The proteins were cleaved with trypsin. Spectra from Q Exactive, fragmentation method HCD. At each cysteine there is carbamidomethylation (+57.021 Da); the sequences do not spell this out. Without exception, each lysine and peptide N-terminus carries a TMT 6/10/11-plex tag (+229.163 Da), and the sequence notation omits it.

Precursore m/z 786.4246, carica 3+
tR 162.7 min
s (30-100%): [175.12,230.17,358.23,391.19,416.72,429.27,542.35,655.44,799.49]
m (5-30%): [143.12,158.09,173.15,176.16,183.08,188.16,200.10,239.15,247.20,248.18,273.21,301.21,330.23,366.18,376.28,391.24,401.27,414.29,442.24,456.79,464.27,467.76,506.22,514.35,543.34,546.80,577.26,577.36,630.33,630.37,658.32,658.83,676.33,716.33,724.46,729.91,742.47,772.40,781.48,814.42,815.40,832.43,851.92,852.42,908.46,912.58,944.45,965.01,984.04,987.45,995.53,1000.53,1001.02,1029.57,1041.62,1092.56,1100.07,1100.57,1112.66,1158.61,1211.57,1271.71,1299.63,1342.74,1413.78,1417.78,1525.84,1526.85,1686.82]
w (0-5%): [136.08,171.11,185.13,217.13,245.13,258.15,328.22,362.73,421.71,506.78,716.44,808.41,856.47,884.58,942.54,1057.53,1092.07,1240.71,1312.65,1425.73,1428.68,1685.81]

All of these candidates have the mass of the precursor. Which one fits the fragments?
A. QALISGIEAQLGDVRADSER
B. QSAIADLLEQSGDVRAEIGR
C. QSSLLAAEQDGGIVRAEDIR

Which one? A, QALISGIEAQLGDVRADSER. b and y ion matches: 25 for A, 6 for B and 5 for C.

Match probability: 99%
Assignments:
y7++ 416.72
y3+ 391.19
b3+ 542.35
tag ion 230.17
y1+ 175.12
b6+ 799.49
b2+ 429.27
b1+ 358.23
b4+ 655.44
a1+ 330.23
y9-NH3+ 987.45
b5+ 742.47
y7-NH3+ 815.40
y12++ 658.83
y5+ 577.26
int DVRA 442.24
b7+ 912.58
int AQ 200.10
y7+ 832.43
y19++ iso1 1001.02
b17++ 984.04
b8+ 1041.62
a3+ 514.35
b13+ iso1 1526.85
b13+ 1525.84
y19++ 1000.53
y16++ iso1 852.42
y17++ 908.46
a2+ 401.27
y1-NH3+ 158.09
b9+ 1112.66
y6-NH3+ 716.33
b19++ iso1 1092.56
b6-H2O+ 781.48
y12-NH3+ 1299.63
y16++ 851.92
y18++ 965.01
y16-NH3+ iso1 1686.82
int GI-CO 143.12
b5-H2O+ 724.46
y4+ 506.22
y7-H2O+ 814.42
int GI 171.11
b10+ 1240.71
int ISG 258.15
y15++ 808.41
a7+ 884.58
int AL 185.13
b19++ 1092.07
y16-NH3+ 1685.81
y13-NH3+ 1428.68